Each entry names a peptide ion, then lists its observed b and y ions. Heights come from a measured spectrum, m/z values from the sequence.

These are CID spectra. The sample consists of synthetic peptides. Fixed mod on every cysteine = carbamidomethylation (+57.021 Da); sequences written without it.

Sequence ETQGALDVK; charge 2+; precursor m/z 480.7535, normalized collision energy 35
147.1128	5 y1
231.0975	3 b2
246.1812	28 y2
359.1561	2 b3
361.2082	53 y3
365.7083	24 y7++
416.1776	3 b4
474.2922	100 y4
545.3293	14 y5
600.2988	2 b6
602.3508	63 y6
715.3257	8 b7
730.4094	12 y7
814.3941	2 b8

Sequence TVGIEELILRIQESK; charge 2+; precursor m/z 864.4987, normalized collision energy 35
258.1448	7 b3
363.1874	10 y3
371.2289	5 b4
437.2613	3 y7++
491.2460	11 y4
493.8033	2 y8++
500.2715	4 b5
550.3453	6 y9++
562.8373	4 b10++
604.3301	32 y5
614.8666	9 y10++
619.3793	1 b11++
629.3141	5 b6
679.3879	19 y11++
683.4086	2 b12++
735.9299	16 y12++
742.3981	17 b7
747.9299	3 b13++
760.4312	57 y6
764.4407	100 y13++
791.4460	9 b14++
813.9749	16 y14++
855.4822	72 b8
873.5153	48 y7
968.5663	10 b9
986.5993	57 y8
1099.6833	39 y9
1124.6674	60 b10
1228.7260	34 y10
1237.7515	43 b11
1357.7686	34 y11
1365.8101	46 b12
1470.8527	1 y12
1494.8527	60 b13
1527.8740	12 y13
1581.8846	15 b14

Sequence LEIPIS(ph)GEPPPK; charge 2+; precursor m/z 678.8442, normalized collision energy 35
243.1339	41 b2
244.1656	7 y2
312.6712	1 y6++
341.2183	7 y3
356.2180	22 b3
438.2711	49 y4
453.2708	9 b4
501.2388	56 y9++
557.7808	55 y10++
566.3548	15 b5
567.3137	14 y5
622.3021	20 y11++
624.3351	16 y6
733.3532	4 b6
790.3746	3 b7
791.3335	8 y7
904.4176	14 y8
919.4172	21 b8
1001.4703	100 y9
1016.4700	2 b9
1113.5228	7 b10
1114.5544	11 y10
1210.5756	4 b11

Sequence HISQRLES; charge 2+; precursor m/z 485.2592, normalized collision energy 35
233.6241	1 b4++
235.0925	2 y2
251.1503	43 b2
252.6425	5 y4++
311.6746	2 b5++
368.2166	5 b6++
432.7379	34 b7++
504.2776	2 y4
632.3362	4 y5
719.3682	100 y6
735.4260	4 b6
832.4523	15 y7

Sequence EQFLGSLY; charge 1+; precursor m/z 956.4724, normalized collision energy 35
295.1652	2 y2
405.1768	5 b3
439.2187	2 y4
518.2609	11 b4
552.3028	20 y5
575.2824	8 b5
662.3144	19 b6
699.3712	21 y6
775.3985	100 b7

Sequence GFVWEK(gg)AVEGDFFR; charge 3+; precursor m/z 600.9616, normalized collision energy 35
175.1190	2 y1
205.0972	12 b2
304.1656	21 b3
321.1557	1 y5++
322.1874	16 y2
385.6770	11 y6++
431.2163	6 b6++
435.2112	39 y7++
466.7349	12 b7++
469.2558	13 y3
470.7298	11 y8++
490.2449	14 b4
516.2691	60 b8++
580.7904	41 b9++
584.2827	18 y4
591.7988	24 y9++
609.3011	1 b10++
619.2875	15 b5
641.3042	97 y5
656.3200	23 y10++
666.8146	8 b11++
749.3597	100 y11++
770.3468	89 y6
798.8939	40 y12++
813.8830	2 b13++
861.4254	10 b6
869.4152	10 y7
932.4625	24 b7
940.4523	3 y8
1031.5309	11 b8

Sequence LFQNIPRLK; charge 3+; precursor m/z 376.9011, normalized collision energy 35
147.1128	1 y1
257.1790	3 y4++
261.1598	19 b2
370.7425	8 y6++
389.2183	1 b3
434.7718	100 y7++
435.2532	42 b7++
491.7953	2 b8++
503.2613	4 b4
508.3060	92 y8++
513.3508	13 y4
740.4777	1 y6

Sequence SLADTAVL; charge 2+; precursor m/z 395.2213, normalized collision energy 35
132.1019	5 y1
201.1234	40 b2
302.2074	5 y3
387.1874	67 b4
488.2351	7 b5
589.3192	100 y6
658.3406	24 b7

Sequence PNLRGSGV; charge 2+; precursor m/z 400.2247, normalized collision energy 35
118.0863	4 y1
175.1077	12 y2
212.1030	45 b2
241.1477	1 b4++
262.1397	1 y3
269.6584	3 b5++
313.1745	9 b6++
319.1612	7 y4
325.1870	11 b3
341.6852	38 b7++
351.6983	14 y7++
475.2623	34 y5
481.2881	15 b4
538.3096	4 b5
588.3464	100 y6
625.3416	15 b6
682.3631	23 b7
702.3893	86 y7

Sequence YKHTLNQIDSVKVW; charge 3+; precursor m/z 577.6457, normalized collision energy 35
205.0972	8 y1
215.1159	1 b3++
292.1656	7 b2
304.1656	8 y2
367.1976	1 y6++
379.2032	4 b6++
429.2245	3 b3
432.2605	9 y3
443.2325	21 b7++
487.7689	4 y8++
499.7745	48 b8++
530.2722	13 b4
531.3289	12 y4
544.7904	8 y9++
557.2880	26 b9++
600.8040	5 b10++
601.3324	4 y10++
618.3610	26 y5
643.3562	11 b5
650.3383	14 b11++
651.8563	3 y11++
714.3857	26 b12++
720.3857	21 y12++
733.3879	100 y6
757.3992	8 b6
763.9199	67 b13++
784.4332	3 y13++
846.4720	19 y7
885.4577	7 b7
974.5306	1 y8
998.5418	2 b8
1299.6692	2 b11

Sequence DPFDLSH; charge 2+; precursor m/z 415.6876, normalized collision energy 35
156.0768	9 y1
213.0870	31 b2
243.1088	12 y2
309.6477	56 y5++
356.1928	31 y3
358.1741	49 y6++
360.1554	30 b3
471.2198	66 y4
475.1823	17 b4
588.2664	29 b5
618.2882	100 y5
675.2985	5 b6
715.3409	1 y6

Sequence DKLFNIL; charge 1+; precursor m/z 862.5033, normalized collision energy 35
357.2133	4 b3
504.2816	14 b4
506.2973	3 y4
618.3246	11 b5
619.3813	3 y5
731.4086	100 b6
747.4763	8 y6

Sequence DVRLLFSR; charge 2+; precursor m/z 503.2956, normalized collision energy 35
396.2480	3 y6++
409.2194	2 y3
445.7822	100 y7++
522.3035	2 y4
597.3719	1 b5
635.3875	3 y5
744.4403	2 b6
831.4723	2 b7